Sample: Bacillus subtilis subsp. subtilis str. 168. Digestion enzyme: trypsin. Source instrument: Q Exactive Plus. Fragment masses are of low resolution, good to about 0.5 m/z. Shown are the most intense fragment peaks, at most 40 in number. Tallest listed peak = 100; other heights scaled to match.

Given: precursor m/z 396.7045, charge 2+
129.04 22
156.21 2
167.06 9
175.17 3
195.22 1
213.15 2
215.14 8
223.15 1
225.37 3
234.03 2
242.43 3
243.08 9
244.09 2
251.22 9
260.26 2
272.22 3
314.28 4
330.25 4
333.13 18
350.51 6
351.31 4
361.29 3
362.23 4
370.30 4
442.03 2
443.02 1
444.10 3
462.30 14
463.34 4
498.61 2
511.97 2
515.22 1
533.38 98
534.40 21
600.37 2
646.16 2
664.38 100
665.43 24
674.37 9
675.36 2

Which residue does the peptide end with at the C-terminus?
Arginine, symbol R.

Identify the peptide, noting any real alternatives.
1. KMAEASR, probability 0.99

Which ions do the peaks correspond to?
  175.17 y1
  243.08 b2-NH3
  260.26 b2
  314.28 b3-NH3
  333.13 y3 or y6++
  462.30 y4
  463.34 y4 13C
  533.38 y5
  534.40 y5 13C
  600.37 b6-H2O
  664.38 y6
  665.43 y6 13C

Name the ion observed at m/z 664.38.
At m/z 664.38 the ion is y6, which denotes the last 6 residues (MAEASR), charge 1+.

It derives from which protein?
Cryptic catabolic NAD-specific glutamate dehydrogenase GudB (gudB, P50735), residues 416 to 422.

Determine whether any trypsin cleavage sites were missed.
1 skipped, after K1.

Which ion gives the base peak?
The peak at m/z 664.38 belongs to y6, i.e. the last 6 residues (MAEASR), charge 1+.